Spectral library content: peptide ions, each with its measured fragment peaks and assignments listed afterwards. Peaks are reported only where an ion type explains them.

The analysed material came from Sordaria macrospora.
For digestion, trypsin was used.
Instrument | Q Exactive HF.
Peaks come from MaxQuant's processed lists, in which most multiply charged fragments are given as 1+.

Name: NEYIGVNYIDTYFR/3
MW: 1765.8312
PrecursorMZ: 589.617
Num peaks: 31
129.103 7 internal GV-CO
136.076 58 immonium Y
157.098 3 internal GV
175.120 12 y1
201.124 6 internal ID-CO
216.098 10 a2
226.083 5 b2-H2O
229.118 6 internal ID
244.093 15 b2
249.160 10 internal YI-CO
277.154 5 internal YI
322.187 6 y2
406.201 3 internal EYI
407.156 27 b3
434.204 3 internal GVNY
485.252 11 y3
520.244 3 b4
560.239 3 b5-NH3
577.262 7 b5
586.300 40 y4
676.331 6 b6
683.310 11 y5-H2O
701.327 100 y5
773.350 4 b7-NH3
790.372 4 b7
796.402 3 y6-H2O
814.412 33 y6
953.437 4 b8
977.475 6 y7
1091.521 3 y8
1247.604 3 y10
Assignment confidence: 99%

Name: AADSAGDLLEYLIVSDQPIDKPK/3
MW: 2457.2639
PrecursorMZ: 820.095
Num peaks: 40
175.071 7 internal DS-CO
185.056 9 internal DS-H2O
187.071 6 internal AD
203.066 16 internal DS
226.154 6 y2-H2O
243.134 5 internal LE
244.092 7 internal DQ
244.166 23 y2
256.093 23 internal ADS-H2O
258.109 29 b3
274.103 10 internal ADS
286.139 10 internal GDL
326.170 9 internal PID
327.130 21 b4-H2O
331.124 8 internal SDQ
345.142 17 b4
372.262 21 y3
388.183 5 a5
398.167 7 b5-H2O
406.195 13 internal LEY
416.177 8 b5
454.269 18 internal PIDK
487.288 11 y4
519.283 10 internal LLEY
697.425 37 y6
808.463 12 y7-NH3
822.946 17 y14++
825.482 23 y7
936.035 10 y16++
940.509 23 y8
1027.541 85 y9
1101.080 10 y20++
1126.611 100 y10
1239.694 74 y11
1352.779 51 y12
1515.840 50 y13
1644.886 19 y14
1757.965 38 y15
2043.100 90 y18
2114.133 34 y19
Assignment confidence: 99%

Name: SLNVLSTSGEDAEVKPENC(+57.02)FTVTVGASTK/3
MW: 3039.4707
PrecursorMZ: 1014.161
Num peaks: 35
214.119 5 internal NV
228.135 2 internal LN
315.166 34 b3
327.203 2 internal LNV
335.193 2 y3
386.239 11 a4
396.225 2 b4-H2O
414.235 23 b4
463.252 13 y5
527.312 5 b5
562.320 5 y6
663.368 12 y7
762.435 2 y8
819.918 10 y15++
863.478 4 y9
969.481 7 y18++
1010.546 4 y10
1091.514 4 y20++
1120.028 17 y21++
1154.524 2 y22-H2O++
1163.556 15 y22++
1284.616 4 y12
1305.115 4 y25-H2O++
1420.666 5 y27++
1510.719 62 y14
1638.818 9 y15
1737.877 4 y16
2052.989 6 y19
2326.067 16 y22
2427.143 34 y23
2496.135 14 y24-H2O
2514.162 100 y24
2609.197 7 y25-H2O
2627.244 75 y25
2726.309 14 y26
Assignment confidence: 99%

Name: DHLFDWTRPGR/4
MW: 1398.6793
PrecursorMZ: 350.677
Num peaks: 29
110.071 6 immonium H
112.087 4 immonium R-NH3
120.081 47 immonium F
159.092 42 immonium W
165.101 2 y3++
175.119 12 y1
225.099 11 a2
232.141 4 y2
234.638 1 y4-NH3++
235.082 6 b2-H2O
243.153 9 y4++
253.093 82 b2
284.669 3 y5-H2O++
311.182 2 y3-H2O
312.170 9 y3-NH3
329.193 34 y3
348.166 7 b3-H2O
366.177 67 b3
377.709 4 y6-H2O++
468.268 3 y4-NH3
485.250 1 a4
513.244 10 b4
569.317 11 y5-NH3
586.342 100 y5
628.273 7 b5
755.396 15 y6-NH3
772.421 89 y6
869.437 17 y7-H2O
887.448 39 y7
Assignment confidence: 99%

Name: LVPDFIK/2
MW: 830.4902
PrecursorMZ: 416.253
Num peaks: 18
70.066 17 immonium P
72.081 37 immonium V
84.081 6 immonium K-NH3
86.097 67 immonium L/I
120.081 15 immonium F
129.102 14 y1-H2O
130.086 8 y1-NH3
147.113 27 y1
185.091 2 internal PD-CO
185.165 100 a2
213.087 23 internal PD
213.160 18 b2
260.198 7 y2
360.155 49 internal PDF
407.265 16 y3
473.242 8 internal PDFI
522.297 8 y4
619.345 97 y5
Assignment confidence: 99%

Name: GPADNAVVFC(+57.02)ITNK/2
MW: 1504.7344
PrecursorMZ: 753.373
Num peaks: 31
120.081 19 immonium F
127.087 26 a2
129.102 19 y1-H2O
147.113 10 y1
155.081 47 b2
169.097 6 internal PA
215.138 7 internal IT
226.118 29 b3
261.156 17 y2
284.124 22 internal PAD
301.113 8 internal ADN
308.107 7 internal FC(+57.02)
341.146 34 b4
362.203 39 y3
407.175 12 internal VFC(+57.02)
438.161 41 b5-NH3
455.187 10 b5
469.206 6 internal PADNA
475.288 12 y4
509.198 37 b6-NH3
526.226 10 b6
608.267 23 b7-NH3
625.294 8 b7
635.319 29 y5
782.387 60 y6
881.454 100 y7
980.524 69 y8
1051.558 43 y9
1165.600 30 y10
1280.631 26 y11
1351.667 15 y12
Assignment confidence: 99%